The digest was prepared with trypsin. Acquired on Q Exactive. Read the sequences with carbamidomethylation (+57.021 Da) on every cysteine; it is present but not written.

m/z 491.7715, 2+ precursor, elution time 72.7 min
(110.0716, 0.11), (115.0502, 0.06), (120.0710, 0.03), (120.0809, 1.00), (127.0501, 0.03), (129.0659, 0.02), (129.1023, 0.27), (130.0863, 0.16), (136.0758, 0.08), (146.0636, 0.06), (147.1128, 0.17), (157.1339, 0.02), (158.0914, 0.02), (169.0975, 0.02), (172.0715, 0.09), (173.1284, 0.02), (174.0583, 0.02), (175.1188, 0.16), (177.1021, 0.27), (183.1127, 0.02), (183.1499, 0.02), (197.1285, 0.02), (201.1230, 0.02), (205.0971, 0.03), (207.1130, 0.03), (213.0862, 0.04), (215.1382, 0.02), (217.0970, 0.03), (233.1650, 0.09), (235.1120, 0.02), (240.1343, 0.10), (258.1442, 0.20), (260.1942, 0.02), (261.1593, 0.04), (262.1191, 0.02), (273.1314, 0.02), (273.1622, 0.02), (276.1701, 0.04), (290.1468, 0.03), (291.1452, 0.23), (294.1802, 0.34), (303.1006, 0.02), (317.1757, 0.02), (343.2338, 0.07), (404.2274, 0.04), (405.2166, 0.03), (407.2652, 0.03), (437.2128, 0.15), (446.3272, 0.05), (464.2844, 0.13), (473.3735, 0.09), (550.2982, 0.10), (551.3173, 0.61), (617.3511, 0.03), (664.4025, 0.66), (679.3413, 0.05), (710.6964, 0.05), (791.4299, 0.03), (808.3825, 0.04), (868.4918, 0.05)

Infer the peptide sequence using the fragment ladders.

The precursor appears at m/z 491.7715 with charge 2+; its neutral mass is 981.528 Da.

Reading from the C-terminal end, the y series starts at water plus a proton (19.018):
y1 147.1128: +128.0950 = K
y2 294.1802: +147.0674 = F
y3 407.2652: +113.0850 = L/I
y4 464.2844: +57.0192 = G
y5 551.3173: +87.0329 = S
y6 664.4025: +113.0852 = L/I
y8 868.4918: +204.0893 = possibly F + G
The last y ion falls 114.04 short of MH+, which corresponds to a gap consistent with N, or G + G

The b series goes from the N-terminus, and its starting value is a proton (1.007):
b(n) 115.0502: +114.0429 = a gap consistent with N, or G + G
b(n) 172.0715: +57.0213 = G

b 172.0715 plus y 664.4025 differs from the neutral mass plus two protons by 147.07 = F

These singly charged ions give only part of the sequence: {114.0429}GFLSGLFK. Any L could be I.

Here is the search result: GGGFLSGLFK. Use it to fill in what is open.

GG weighs 114.043, for the gap of 114.0429.
The peptide's calculated mass is 981.528 Da.

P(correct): 99%
Peak annotations: 147.1128 = y_1 +K, 294.1802 = y_2 +F, 407.2652 = y_3 +L, 464.2844 = y_4 +G, 551.3173 = y_5 +S, 664.4025 = y_6 +L, 868.4918 = y_8 +GF, 115.0502 = b_2 +GG, 172.0715 = b_3 +G, 129.1023 = y_1-18, 130.0863 = y_1-17, 276.1701 = y_2-18, 173.1284 = int LS-28, 177.1021 = int GF-28, 183.1127 = int LS-18, 201.1230 = int LS, 205.0971 = int GF, 233.1650 = int FL-28, 240.1343 = int LSG-18, 258.1442 = int LSG, 261.1593 = int FL, 262.1191 = int GGF, 120.0809 = immonium F